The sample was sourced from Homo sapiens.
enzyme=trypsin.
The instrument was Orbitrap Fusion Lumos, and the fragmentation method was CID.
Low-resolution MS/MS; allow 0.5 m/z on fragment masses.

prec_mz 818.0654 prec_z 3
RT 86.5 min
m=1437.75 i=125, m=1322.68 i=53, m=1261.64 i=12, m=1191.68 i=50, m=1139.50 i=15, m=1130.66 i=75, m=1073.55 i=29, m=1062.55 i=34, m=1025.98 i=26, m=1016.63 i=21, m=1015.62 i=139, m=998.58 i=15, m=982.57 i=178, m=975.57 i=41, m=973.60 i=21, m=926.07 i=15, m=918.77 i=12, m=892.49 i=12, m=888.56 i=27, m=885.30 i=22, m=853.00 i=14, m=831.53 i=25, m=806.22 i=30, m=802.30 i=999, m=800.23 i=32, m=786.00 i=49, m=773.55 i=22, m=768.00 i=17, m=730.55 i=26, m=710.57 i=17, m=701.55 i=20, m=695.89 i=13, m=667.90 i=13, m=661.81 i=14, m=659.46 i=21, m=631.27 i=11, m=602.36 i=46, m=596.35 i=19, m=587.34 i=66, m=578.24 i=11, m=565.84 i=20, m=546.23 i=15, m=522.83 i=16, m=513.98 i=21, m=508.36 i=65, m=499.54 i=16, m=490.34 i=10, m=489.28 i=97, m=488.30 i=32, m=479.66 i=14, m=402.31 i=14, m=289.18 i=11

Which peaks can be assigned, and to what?
y4 489.28; y5 +I 602.36; y7 +TQ 831.53; y9 +PS 1015.62; y9^2 508.36; y10 +D 1130.66; y10^2 565.84; y11 +M 1261.64; b4 659.46; b5 +N 773.55; b6 +D 888.56; b7 +S 975.57; b7^2 488.30; b8 +S 1062.55; b9 +E 1191.68; b10 +M 1322.68; b11 +D 1437.75; b16^2 982.57; b17^2 +S 1025.98; b13-H2O^2 802.30; b16-H2O^2 973.60; b18-H2O^2 1073.55; y4+i 490.34; y9+i 1016.63

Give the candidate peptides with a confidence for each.
(tmt)-TSQLNDSSEMDPSTQISLNR (high, 99%)

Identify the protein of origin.
TBC1 domain family member 31 (TBC1D31, Q96DN5), residues 1008 to 1027.

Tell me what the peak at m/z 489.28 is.
Ion y4 is the peak at m/z 489.28: the last 4 residues (SLNR), charge 1+.